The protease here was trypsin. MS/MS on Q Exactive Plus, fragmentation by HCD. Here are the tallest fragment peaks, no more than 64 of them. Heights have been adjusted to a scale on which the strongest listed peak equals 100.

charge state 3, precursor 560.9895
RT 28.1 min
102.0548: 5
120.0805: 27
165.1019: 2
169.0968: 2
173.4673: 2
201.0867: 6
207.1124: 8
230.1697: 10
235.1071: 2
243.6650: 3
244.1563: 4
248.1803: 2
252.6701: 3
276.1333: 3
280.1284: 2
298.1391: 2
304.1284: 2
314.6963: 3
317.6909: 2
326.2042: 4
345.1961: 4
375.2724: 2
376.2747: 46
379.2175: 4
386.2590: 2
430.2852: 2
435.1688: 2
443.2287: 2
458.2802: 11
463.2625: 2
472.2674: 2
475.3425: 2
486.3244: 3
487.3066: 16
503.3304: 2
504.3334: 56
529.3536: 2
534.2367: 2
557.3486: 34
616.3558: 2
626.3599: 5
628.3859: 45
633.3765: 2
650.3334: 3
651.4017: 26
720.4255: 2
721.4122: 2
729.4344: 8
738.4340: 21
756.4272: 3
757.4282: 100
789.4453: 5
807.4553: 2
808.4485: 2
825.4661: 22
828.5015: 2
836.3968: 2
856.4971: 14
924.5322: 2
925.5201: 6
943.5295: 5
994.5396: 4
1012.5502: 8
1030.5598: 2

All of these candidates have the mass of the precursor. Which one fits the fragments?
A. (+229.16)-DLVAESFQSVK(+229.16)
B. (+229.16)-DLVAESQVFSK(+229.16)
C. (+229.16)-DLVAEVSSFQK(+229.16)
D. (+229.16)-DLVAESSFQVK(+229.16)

C.

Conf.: 0.99
Peak identities:
- 102.0548: imm E
- 120.0805: imm F
- 201.0867: int(AE)
- 207.1124: int(SF-CO)
- 230.1697: intact tag
- 235.1071: int(SF)
- 244.1563: y2-NH3 2+
- 252.6701: y2 2+
- 276.1333: int(FQ)
- 317.6909: y3-NH3 2+
- 326.2042: y3 2+
- 345.1961: b1
- 376.2747: y1
- 430.2852: a2
- 458.2802: b2
- 486.3244: y2-H2O
- 487.3066: y2-NH3
- 504.3334: y2
- 529.3536: a3
- 557.3486: b3
- 628.3859: b4
- 651.4017: y3
- 720.4255: y4-H2O
- 721.4122: y4-NH3
- 729.4344: a5
- 738.4340: y4
- 757.4282: b5
- 807.4553: y5-H2O
- 825.4661: y5
- 828.5015: a6
- 856.4971: b6
- 924.5322: y6
- 925.5201: b7-H2O
- 943.5295: b7
- 1012.5502: b8-H2O
- 1030.5598: b8